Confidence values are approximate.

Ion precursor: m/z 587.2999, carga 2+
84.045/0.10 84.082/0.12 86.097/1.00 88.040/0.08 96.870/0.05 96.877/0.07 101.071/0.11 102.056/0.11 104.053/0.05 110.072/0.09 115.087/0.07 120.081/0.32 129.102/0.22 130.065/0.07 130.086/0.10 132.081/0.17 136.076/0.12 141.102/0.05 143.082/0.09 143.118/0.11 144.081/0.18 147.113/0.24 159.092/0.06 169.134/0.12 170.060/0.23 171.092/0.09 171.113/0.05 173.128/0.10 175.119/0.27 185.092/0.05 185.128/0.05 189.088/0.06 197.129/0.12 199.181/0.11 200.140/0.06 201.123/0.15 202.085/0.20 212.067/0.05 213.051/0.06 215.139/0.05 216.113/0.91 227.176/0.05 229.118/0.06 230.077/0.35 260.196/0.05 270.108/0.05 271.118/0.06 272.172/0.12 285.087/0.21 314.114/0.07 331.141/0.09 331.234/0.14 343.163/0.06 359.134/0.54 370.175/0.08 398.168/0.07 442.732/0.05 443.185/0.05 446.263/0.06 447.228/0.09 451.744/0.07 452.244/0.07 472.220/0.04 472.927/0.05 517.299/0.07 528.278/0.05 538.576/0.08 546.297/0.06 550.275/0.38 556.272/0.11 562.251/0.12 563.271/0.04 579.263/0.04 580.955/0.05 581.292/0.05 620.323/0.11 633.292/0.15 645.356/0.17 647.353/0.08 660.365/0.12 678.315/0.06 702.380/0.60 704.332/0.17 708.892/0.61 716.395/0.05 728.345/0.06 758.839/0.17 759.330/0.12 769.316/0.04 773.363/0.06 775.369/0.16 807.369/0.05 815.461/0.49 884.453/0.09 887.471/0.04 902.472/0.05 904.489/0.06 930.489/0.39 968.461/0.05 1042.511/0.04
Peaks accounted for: 84.082 is imm(K-NH3); 86.097 is imm(L/I); 88.040 is imm(D); 129.102 is y1-H2O+; 130.086 is y1-NH3+; 147.113 is y1+; 159.092 is imm(W); 216.113 is a1+; 260.196 is y2+; 331.141 is a2+; 331.234 is y3+; 343.163 is int DLGG; 359.134 is b2+; 446.263 is y4+; 472.220 is b3+; 517.299 is y5+; 645.356 is y7+; 702.380 is y8+; 728.345 is b7+; 815.461 is y9+; 930.489 is y10+
Plausible peptides: {"[Carbamidomethyl]-WDLGGAADAIK": 0.85}
Calculated mass: 1172.5826 Da; Bonds covered: 9 of 10; Stretches of unproven order: G5-A6

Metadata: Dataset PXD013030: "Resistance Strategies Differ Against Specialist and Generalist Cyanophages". The digesting enzyme was trypsin. Fragmentation was carried out by HCD, with Q Exactive as the instrument.